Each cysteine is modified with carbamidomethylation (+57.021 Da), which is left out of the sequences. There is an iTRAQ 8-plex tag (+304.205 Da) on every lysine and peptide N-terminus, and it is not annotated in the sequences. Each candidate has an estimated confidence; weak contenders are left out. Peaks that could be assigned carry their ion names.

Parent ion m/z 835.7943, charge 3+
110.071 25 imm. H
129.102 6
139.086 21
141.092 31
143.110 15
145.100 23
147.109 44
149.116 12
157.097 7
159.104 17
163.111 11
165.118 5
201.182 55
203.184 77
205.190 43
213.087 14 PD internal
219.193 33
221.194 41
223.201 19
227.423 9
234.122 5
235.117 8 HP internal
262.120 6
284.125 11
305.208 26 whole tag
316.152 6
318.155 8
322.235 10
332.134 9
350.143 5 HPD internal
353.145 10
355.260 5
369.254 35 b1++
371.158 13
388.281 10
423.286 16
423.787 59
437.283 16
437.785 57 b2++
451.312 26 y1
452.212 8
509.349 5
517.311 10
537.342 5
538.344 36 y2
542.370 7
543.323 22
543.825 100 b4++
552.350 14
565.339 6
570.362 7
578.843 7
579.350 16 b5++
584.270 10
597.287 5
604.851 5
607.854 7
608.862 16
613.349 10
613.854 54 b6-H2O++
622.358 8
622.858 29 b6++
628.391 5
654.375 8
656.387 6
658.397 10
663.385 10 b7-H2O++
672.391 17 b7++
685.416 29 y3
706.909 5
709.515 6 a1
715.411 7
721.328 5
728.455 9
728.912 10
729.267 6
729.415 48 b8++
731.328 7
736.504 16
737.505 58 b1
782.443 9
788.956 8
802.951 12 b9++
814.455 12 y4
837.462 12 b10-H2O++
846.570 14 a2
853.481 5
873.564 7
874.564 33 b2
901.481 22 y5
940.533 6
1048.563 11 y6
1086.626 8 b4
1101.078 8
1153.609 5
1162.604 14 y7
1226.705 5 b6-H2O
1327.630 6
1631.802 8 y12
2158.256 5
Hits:
#1 KHPDASVNFSEFSK: secure, 99%
Chemical formula: C92[13C]21H177N28[15N]3O32; Intensity explained: 44%; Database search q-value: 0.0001; Neutral mass: 2504.361 Da; Stretches of unproven order: P3-D4

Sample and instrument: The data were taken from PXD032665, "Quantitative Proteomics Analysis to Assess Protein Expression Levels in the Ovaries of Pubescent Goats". The sample comes from Capra hircus. Recorded for this sample: strain: Anhui white goat; material: ovary; itraq mix: prepubertal and pubertal ovaries. Peptides were generated by digestion with trypsin. For these measurements the instrument was Q Exactive HF.